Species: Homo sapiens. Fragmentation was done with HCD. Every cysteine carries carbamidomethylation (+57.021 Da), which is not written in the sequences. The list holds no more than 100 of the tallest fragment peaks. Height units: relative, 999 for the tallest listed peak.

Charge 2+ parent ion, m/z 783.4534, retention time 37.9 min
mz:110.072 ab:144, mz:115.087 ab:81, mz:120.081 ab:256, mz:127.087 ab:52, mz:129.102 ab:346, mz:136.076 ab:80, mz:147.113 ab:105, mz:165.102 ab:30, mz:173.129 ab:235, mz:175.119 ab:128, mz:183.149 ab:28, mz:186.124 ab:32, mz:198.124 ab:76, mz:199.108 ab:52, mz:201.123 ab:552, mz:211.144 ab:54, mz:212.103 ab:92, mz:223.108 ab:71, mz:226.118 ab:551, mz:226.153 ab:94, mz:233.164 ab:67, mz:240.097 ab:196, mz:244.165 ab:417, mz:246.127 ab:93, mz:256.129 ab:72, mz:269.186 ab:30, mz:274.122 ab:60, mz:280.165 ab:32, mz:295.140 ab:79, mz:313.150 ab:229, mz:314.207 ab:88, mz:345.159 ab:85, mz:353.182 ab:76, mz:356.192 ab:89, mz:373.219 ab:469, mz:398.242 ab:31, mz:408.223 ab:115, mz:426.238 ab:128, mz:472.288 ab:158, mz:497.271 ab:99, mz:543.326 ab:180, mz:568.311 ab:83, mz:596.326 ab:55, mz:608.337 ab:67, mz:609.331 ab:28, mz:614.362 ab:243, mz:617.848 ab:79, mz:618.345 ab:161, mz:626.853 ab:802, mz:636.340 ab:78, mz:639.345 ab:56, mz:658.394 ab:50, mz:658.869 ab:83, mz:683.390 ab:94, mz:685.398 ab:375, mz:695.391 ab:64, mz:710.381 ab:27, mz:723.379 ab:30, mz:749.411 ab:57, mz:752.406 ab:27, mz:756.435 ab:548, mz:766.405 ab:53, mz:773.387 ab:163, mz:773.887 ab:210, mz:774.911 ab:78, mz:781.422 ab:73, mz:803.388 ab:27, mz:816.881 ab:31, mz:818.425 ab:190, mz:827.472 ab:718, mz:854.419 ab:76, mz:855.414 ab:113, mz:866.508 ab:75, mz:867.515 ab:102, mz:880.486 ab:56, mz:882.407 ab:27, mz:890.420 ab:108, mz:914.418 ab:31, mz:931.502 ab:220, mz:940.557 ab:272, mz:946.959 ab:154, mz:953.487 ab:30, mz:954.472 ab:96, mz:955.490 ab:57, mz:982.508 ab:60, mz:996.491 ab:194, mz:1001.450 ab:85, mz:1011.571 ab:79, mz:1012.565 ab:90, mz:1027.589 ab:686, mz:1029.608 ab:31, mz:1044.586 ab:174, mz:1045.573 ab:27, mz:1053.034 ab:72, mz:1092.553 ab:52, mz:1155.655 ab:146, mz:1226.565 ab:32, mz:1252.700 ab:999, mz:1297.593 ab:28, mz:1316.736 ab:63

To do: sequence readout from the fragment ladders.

The precursor's neutral mass is 1564.892 Da, given m/z 783.4534 and charge 2+.

The y ions, taken from the C-terminus, build up from water plus a proton (19.018):
y1 175.119: +156.101 = R
y3 373.219: +198.100 = tentatively P + T, order unknown
y4 472.288: +99.069 = V
y5 543.326: +71.038 = A
y6 614.362: +71.036 = A
y7 685.398: +71.036 = A
y8 756.435: +71.037 = A
y9 827.472: +71.037 = A
y10 940.557: +113.085 = L/I
y11 1027.589: +87.032 = S
y12 1155.655: +128.066 = Q
y13 1252.700: +97.045 = P
Taking the last y ion from MH+ leaves 313.20 = unidentified residues

b ladder, read from the N-terminal end, beginning with a proton (1.007):
b2 201.123: +200.116 = tentatively L/I + S, or T + V, order unknown
b3 314.207: +113.084 = L/I

Putting the steps together: (200.116 Da)LPQSLAAAAAV(198.100 Da)R. This is not a full sequence. L = Leu or Ile.

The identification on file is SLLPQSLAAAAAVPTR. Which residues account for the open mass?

- SL: calculated 200.116, observed 200.116
- PT: calculated 198.100, observed 198.100
Its calculated mass is 1564.894 Da, and the precursor gives 1564.892.

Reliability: 0.99
Annotated peaks: 173.129: a(2) | 175.119: y(1) | 183.149: int. LP-CO | 198.124: int. PQ-CO | 199.108: int. PT | 201.123: b(2) | 211.144: int. LP | 226.118: int. PQ | 295.140: int. PQS-H2O | 313.150: int. PQS | 314.207: b(3) | 356.192: y(3)-NH3 | 373.219: y(3) | 472.288: y(4) | 497.271: int. PQSLA | 543.326: y(5) | 568.311: int. PQSLAA | 608.337: b(6)-H2O | 614.362: y(6) | 617.848: y(13)-H2O++ | 618.345: y(13)-NH3++ | 626.853: y(13)++ | 683.390: y(14)++ | 685.398: y(7) | 756.435: y(8) | 827.472: y(9) | 940.557: y(10) | 1027.589: y(11) | 1155.655: y(12) | 1252.700: y(13)